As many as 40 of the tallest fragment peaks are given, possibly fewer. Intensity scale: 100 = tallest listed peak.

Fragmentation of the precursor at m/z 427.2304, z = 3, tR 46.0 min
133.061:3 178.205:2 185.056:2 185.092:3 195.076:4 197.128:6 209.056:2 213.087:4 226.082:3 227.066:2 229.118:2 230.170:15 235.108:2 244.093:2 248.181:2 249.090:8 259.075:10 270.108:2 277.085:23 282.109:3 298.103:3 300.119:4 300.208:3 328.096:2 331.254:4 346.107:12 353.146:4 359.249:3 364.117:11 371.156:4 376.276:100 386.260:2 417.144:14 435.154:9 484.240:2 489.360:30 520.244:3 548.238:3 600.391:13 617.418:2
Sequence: M(ox)ESALDQLK(tmt) (0.99)
PTMs: oxidation on M1 and a TMT 6/10/11-plex tag on K9
Formula: C51[13C]4H95N12[15N]O19S
Precursor error: +0.1 ppm
Share of listed intensity explained: 84%
Backbone bonds with an ion: 7 of 8
Source protein: Transaldolase (Taldo1, Q93092)
Measured neutral mass: 1278.669 Da
Ions assigned: 213.087 [b2-CH4SO], 229.118 [internal LD], 230.170 [tag ion], 244.093 [internal DQ], 249.090 [a2], 259.075 [b2-H2O], 277.085 [b2], 300.119 [b3-CH4SO], 346.107 [b3-H2O], 359.249 [y1-NH3], 364.117 [b3], 371.156 [b4-CH4SO], 376.276 [y1], 417.144 [b4-H2O], 435.154 [b4], 484.240 [b5-CH4SO], 489.360 [y2], 520.244 [a5], 548.238 [b5], 600.391 [y3-NH3], 617.418 [y3]

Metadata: The sample originates from Mus musculus. Proteins were digested with trypsin. The peptide ions were fragmented by HCD; the mass spectrometer was Orbitrap Fusion Lumos.